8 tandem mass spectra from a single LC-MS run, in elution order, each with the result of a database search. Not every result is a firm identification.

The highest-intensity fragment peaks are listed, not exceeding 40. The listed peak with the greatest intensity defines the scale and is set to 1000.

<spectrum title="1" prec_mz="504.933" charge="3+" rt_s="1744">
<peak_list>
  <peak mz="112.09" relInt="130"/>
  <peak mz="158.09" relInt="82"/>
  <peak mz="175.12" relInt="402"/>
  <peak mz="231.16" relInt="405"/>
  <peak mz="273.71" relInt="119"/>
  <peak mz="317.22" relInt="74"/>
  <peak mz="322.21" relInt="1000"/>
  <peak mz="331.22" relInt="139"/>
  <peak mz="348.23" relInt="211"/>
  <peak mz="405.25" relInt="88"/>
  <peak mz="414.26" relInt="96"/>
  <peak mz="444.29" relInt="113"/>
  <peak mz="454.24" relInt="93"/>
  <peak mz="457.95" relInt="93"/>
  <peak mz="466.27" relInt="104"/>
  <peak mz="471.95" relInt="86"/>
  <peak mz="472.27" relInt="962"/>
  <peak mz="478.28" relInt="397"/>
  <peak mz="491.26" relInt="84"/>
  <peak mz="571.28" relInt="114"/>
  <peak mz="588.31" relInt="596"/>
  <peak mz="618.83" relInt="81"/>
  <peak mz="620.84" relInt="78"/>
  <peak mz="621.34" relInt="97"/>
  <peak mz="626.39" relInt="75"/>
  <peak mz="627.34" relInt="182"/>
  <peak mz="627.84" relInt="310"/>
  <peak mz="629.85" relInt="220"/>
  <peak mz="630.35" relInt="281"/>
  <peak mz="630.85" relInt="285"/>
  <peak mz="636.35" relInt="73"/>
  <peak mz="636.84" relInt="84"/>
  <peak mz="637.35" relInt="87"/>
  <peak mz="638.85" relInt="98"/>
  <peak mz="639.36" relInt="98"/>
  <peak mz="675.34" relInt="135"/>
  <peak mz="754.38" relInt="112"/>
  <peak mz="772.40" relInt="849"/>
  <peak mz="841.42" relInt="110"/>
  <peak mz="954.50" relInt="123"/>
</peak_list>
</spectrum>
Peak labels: 112.09 (imm. R-NH3); 158.09 (y(1)-NH3); 175.12 (y(1)); 231.16 (b(1)^2); 322.21 (b(3)-H3PO4^2); 414.26 (b(5)-H3PO4^2); 454.24 (b(5)-H2O^2); 472.27 (p-H3PO4^3); 491.26 (y(4)); 571.28 (y(5)-NH3); 588.31 (y(5)); 675.34 (y(6)); 754.38 (y(7)-H2O); 772.40 (y(7)); 841.42 (y(8)-H3PO4); 954.50 (y(9)-H3PO4)
ID: [TMTpro]-RLS[Phospho]PSPTSQR - 0.99
Bonds covered: 6 of 9
Order not fixed by the main ion series: L2-S3, T7-Q9

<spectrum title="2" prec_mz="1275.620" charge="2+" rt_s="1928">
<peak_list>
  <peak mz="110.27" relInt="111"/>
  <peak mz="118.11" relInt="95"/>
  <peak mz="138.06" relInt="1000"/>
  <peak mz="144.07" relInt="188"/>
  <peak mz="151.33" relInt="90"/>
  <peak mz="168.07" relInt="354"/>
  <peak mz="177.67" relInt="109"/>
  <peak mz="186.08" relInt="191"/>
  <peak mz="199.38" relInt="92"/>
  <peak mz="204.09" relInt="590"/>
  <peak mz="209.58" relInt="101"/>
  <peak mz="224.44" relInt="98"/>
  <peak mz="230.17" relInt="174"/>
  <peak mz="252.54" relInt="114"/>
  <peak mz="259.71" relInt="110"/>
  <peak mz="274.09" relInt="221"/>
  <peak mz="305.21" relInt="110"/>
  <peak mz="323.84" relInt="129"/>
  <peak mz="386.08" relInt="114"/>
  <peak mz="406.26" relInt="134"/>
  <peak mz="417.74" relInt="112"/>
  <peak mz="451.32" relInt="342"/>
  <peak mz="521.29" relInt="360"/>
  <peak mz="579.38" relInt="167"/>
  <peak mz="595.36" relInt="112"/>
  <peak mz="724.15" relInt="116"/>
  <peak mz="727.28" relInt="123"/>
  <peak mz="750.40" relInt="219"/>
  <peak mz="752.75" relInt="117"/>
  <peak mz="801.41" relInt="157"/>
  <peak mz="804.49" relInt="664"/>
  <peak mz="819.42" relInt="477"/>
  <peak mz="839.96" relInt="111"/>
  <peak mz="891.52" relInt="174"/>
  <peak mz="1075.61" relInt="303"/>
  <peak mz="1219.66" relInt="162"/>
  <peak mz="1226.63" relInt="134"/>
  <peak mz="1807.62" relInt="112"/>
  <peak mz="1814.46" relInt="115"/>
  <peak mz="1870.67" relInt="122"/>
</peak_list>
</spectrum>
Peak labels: 305.21 (cleaved tag); 406.26 (b(1)); 451.32 (y(1)); 521.29 (b(2)); 579.38 (y(2)); 750.40 (b(4)); 804.49 (y(4)); 819.42 (b(5)-H3PO4); 891.52 (y(5)); 1075.61 (y(7)); 1219.66 (y(9))
ID: [TMTpro]-TDTQS[Phospho]PTNTGSPSSPQQK[TMTpro] isolated at M+1 - 0.80 or [TMTpro]-TDTQS[Phospho]PTN[Deamidated]TGSPSSPQQK[TMTpro] - 0.15

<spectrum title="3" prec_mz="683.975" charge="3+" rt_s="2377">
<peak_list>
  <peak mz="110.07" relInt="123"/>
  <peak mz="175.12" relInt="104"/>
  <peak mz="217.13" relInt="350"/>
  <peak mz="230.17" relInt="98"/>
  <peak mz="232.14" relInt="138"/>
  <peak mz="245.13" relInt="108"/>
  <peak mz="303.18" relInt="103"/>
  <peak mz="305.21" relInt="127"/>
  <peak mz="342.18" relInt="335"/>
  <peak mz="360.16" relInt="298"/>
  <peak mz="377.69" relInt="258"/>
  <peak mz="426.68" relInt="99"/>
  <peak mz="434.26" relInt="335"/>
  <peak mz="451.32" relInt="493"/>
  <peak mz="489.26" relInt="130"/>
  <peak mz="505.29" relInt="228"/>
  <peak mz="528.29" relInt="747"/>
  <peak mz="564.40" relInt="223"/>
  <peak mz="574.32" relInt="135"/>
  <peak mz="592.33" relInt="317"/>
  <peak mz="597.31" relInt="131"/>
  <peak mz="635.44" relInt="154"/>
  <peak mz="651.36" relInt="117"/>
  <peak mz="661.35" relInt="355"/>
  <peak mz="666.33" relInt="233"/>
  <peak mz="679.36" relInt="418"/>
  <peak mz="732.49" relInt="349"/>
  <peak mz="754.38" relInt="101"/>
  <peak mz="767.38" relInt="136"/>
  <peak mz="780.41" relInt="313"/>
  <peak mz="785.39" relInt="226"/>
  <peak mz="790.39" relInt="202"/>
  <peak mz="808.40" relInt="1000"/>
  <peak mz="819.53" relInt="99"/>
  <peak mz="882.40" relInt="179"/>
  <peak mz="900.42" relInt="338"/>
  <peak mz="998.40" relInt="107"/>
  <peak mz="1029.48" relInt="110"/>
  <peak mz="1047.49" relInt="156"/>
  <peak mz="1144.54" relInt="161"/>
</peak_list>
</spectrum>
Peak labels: 175.12 (y(1)); 217.13 (internal-PF-CO); 232.14 (y(2)); 245.13 (internal-PF); 303.18 (y(3)); 305.21 (cleaved tag); 360.16 (internal-PFD); 434.26 (b(1)); 505.29 (b(2)); 528.29 (y(5)); 574.32 (b(3)-H2O); 592.33 (b(3)); 597.31 (y(6)-H3PO4); 651.36 (a(4)); 661.35 (b(4)-H2O); 679.36 (b(4)); 780.41 (a(5)); 785.39 (y(8)-H3PO4); 790.39 (b(5)-H2O); 808.40 (b(5)); 900.42 (y(9)-H3PO4); 998.40 (y(9)); 1047.49 (y(10)-H3PO4); 1144.54 (y(11)-H3PO4)
ID: [TMTpro]-EASSEPFDTSS[Phospho]PQAGR - 0.95
Bonds covered: 10 of 15
Order not fixed by the main ion series: P6-F7, D8-S11, P12-Q13

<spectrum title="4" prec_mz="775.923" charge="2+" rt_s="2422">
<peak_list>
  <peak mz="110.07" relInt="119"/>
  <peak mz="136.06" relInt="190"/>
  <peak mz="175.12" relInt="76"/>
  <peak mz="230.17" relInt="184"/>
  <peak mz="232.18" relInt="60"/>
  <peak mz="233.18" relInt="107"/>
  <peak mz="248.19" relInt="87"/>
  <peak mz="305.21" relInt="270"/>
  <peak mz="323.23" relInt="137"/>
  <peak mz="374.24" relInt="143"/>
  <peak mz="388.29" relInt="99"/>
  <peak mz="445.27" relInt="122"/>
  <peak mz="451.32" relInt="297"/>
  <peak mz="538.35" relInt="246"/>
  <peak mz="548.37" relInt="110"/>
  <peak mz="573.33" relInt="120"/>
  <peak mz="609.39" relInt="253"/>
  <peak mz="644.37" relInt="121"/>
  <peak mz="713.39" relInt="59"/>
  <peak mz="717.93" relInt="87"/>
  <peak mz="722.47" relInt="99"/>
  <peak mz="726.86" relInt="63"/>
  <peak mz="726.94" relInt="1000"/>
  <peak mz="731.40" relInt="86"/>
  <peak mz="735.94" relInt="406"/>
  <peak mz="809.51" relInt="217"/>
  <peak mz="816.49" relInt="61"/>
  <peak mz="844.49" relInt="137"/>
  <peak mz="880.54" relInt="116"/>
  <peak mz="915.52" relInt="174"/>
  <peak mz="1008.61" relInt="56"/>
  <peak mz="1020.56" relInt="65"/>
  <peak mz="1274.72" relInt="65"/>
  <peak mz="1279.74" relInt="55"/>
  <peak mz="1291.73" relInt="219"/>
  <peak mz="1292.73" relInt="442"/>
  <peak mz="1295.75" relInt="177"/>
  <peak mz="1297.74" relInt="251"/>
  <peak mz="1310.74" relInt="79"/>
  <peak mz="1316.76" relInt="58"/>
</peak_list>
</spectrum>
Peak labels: 305.21 (cleaved tag); 445.27 (b(2)-H3PO4); 451.32 (y(1)); 538.35 (y(2)); 573.33 (b(3)-H3PO4); 609.39 (y(3)); 644.37 (b(4)-H3PO4); 722.47 (y(4)); 726.94 (p-H3PO4^2); 731.40 (b(5)-H3PO4); 809.51 (y(5)); 844.49 (b(6)-H3PO4); 880.54 (y(6)); 915.52 (b(7)-H3PO4); 1008.61 (y(7))
ID: [TMTpro]-S[Phospho]AQASLASK[TMTpro] - 0.99
Bonds covered: 7 of 8
Order not fixed by the main ion series: S1-A2

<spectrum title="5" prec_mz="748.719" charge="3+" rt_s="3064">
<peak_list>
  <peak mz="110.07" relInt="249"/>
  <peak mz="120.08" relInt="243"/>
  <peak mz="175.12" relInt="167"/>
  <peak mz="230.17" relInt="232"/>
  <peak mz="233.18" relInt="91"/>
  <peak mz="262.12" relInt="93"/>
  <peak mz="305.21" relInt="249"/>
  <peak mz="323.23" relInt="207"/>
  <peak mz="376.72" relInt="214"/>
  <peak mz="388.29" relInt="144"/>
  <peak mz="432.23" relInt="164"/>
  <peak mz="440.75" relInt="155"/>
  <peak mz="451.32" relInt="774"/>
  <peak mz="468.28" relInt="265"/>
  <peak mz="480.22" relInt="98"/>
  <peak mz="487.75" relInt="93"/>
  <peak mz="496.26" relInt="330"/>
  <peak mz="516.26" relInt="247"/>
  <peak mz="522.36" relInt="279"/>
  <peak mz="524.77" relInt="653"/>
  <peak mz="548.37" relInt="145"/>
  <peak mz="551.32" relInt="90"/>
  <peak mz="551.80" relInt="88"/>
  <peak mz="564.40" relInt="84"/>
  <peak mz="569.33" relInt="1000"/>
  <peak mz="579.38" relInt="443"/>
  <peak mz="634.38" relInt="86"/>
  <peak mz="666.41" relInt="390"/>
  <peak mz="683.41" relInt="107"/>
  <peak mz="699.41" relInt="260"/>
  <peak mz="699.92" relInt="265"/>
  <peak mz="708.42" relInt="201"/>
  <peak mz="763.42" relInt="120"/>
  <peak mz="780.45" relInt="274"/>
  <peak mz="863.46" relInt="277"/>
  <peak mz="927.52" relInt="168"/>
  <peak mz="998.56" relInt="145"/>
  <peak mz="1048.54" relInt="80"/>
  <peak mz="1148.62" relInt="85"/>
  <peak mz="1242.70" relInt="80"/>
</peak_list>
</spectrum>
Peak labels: 120.08 (imm. F); 262.12 (internal-FN); 305.21 (cleaved tag); 451.32 (y(1)); 468.28 (b(1)); 522.36 (y(2)); 551.32 (b(2)-H2O); 569.33 (b(2)); 579.38 (y(3)); 666.41 (y(4)); 763.42 (y(5)-NH3); 780.45 (y(5)); 863.46 (b(5)-H3PO4); 927.52 (y(6)); 998.56 (y(7)); 1048.54 (b(7)-H3PO4)
ID: [TMTpro]-YTPS[Phospho]QQGVAFNSGAK[TMTpro] isolated at M+1 - 0.95
Bonds covered: 9 of 14
Order not fixed by the main ion series: P3-V8

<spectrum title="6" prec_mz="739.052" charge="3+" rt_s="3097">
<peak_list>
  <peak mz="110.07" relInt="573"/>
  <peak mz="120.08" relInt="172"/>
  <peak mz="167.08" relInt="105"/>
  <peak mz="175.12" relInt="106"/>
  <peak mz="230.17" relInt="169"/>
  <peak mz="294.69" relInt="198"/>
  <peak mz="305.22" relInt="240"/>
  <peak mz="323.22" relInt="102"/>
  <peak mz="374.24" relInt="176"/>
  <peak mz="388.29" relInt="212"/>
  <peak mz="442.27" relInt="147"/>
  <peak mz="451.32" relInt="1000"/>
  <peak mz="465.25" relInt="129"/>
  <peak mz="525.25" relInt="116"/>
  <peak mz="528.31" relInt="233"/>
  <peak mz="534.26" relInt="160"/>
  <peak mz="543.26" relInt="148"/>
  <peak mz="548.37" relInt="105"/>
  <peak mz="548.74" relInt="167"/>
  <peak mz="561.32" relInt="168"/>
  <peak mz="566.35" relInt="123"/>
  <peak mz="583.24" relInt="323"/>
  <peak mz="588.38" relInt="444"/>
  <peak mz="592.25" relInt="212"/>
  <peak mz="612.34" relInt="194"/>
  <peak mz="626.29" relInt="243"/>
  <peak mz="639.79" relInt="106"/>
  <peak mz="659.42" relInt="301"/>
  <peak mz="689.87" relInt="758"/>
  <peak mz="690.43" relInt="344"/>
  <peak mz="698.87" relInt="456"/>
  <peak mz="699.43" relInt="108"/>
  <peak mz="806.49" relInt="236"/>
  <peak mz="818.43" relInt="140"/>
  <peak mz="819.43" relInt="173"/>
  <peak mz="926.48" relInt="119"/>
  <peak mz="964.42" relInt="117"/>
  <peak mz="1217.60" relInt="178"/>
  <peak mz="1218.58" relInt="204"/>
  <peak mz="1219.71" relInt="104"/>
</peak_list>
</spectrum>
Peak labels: 110.07 (imm. H); 120.08 (imm. F); 294.69 (y(2)^2); 305.22 (cleaved tag); 442.27 (b(1)); 451.32 (y(1)); 543.26 (b(8)-H3PO4^2); 548.74 (b(7)^2); 583.24 (b(8)-H2O^2); 588.38 (y(2)); 592.25 (b(8)^2); 612.34 (b(3)-H3PO4); 639.79 (b(9)-H2O^2); 659.42 (y(3)); 806.49 (y(4))
ID: [TMTpro]-HTS[Phospho]PSSDSLLFAHK[TMTpro] - 0.65 or [TMTpro]-HTSPS[Phospho]SDSLLFAHK[TMTpro] - 0.10 or [TMTpro]-HT[Phospho]SPSSDSLLFAHK[TMTpro] - 0.10 or [TMTpro]-HTSPSS[Phospho]DSLLFAHK[TMTpro] - 0.10

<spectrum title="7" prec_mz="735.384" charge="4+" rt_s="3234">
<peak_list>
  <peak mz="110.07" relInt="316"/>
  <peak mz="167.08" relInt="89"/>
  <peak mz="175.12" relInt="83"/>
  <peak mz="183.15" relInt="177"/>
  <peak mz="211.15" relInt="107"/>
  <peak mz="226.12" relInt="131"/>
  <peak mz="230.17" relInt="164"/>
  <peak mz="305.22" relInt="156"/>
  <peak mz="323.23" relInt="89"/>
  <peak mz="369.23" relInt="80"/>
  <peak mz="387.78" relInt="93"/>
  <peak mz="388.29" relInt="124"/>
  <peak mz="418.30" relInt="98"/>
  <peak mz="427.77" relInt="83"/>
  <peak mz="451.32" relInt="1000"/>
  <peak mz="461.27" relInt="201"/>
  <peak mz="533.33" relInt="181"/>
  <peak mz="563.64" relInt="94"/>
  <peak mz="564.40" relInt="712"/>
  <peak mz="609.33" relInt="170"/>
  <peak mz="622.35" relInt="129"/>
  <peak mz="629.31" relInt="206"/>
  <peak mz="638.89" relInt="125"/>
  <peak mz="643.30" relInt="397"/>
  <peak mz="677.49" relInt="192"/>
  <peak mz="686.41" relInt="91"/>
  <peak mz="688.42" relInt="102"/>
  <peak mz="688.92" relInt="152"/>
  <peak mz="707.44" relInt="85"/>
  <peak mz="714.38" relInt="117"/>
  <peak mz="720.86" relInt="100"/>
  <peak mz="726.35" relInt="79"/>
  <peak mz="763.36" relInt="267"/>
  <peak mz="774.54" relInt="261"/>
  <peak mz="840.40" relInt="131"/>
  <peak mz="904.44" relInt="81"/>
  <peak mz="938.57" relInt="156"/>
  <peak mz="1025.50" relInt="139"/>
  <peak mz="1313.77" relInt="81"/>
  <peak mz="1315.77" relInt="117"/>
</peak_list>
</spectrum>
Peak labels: 183.15 (internal-PL-CO); 211.15 (internal-PL); 305.22 (cleaved tag); 387.78 (y(4)^2); 451.32 (y(1)); 461.27 (b(2)-H3PO4); 564.40 (y(2)); 677.49 (y(3)); 714.38 (b(11)-H3PO4^2); 763.36 (b(11)^2); 774.54 (y(4)); 840.40 (b(13)^2); 904.44 (b(14)^2)
ID: [TMTpro]-SS[Phospho]PTEERPTVGPGQQDNPLLK[TMTpro] - 0.70 or [TMTpro]-S[Phospho]SPTEERPTVGPGQQDNPLLK[TMTpro] - 0.10

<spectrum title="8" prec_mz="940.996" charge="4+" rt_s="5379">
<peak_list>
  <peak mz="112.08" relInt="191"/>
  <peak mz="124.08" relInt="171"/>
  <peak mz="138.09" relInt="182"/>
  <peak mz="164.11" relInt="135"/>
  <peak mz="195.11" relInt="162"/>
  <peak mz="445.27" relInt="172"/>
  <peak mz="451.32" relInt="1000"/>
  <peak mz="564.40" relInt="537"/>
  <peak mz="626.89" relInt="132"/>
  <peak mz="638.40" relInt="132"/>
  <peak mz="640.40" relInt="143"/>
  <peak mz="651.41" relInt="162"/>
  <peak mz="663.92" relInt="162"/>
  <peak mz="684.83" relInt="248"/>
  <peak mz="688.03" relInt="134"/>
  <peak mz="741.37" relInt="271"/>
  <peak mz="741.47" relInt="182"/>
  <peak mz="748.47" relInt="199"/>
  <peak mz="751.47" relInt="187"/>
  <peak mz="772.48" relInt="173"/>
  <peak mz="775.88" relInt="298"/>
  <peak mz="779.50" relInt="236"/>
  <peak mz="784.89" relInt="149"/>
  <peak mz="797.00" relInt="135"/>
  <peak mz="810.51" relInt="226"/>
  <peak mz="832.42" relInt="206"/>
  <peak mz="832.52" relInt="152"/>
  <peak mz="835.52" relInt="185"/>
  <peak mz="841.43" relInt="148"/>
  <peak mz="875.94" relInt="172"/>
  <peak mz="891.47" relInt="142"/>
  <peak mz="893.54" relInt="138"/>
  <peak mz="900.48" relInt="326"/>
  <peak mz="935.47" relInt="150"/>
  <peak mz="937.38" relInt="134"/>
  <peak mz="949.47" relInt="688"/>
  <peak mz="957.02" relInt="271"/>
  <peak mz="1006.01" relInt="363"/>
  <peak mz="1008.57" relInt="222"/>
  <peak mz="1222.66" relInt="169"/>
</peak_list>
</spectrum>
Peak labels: 445.27 (b(2)-H3PO4); 451.32 (y(1)); 564.40 (y(2)); 684.83 (b(9)^2); 741.37 (b(10)^2); 775.88 (b(11)-H2O^2); 779.50 (y(4)); 784.89 (b(11)^2); 832.42 (b(12)-H2O^2); 841.43 (b(12)^2); 875.94 (b(13)-H2O^2); 893.54 (y(5)); 900.48 (b(14)-H3PO4^2); 949.47 (b(14)^2); 957.02 (b(15)-H3PO4^2); 1006.01 (b(15)^2); 1008.57 (y(6)); 1222.66 (y(8))
ID: [TMTpro]-AS[Phospho]PTRDLENLSLSELIAETIDVDNSQIK[TMTpro] isolated at M+1 - 0.85
Bonds covered: 12 of 27
Order not fixed by the main ion series: A1-N9, S13-E14, I16-I20, D21-V22, S25-Q26

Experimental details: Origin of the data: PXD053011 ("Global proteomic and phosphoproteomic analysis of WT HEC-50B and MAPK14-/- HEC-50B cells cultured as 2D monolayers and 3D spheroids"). The material is from Homo sapiens. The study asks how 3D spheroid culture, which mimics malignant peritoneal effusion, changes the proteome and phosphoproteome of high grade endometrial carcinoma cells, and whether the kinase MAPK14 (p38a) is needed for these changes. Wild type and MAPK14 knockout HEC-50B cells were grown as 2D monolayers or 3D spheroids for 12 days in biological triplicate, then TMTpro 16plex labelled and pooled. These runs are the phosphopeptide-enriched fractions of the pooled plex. Experimental condition: strain: HEC-50B; material: cells; time: 12 days culture; extract: phosphopeptides (Fe-NTA enrichment); mixed conditions: wild type and MAPK14 knockout, 2D monolayer and 3D spheroid; fraction: 3. Proteolytic enzyme: trypsin. Instrument: Orbitrap Exploris 480; fragmentation: HCD.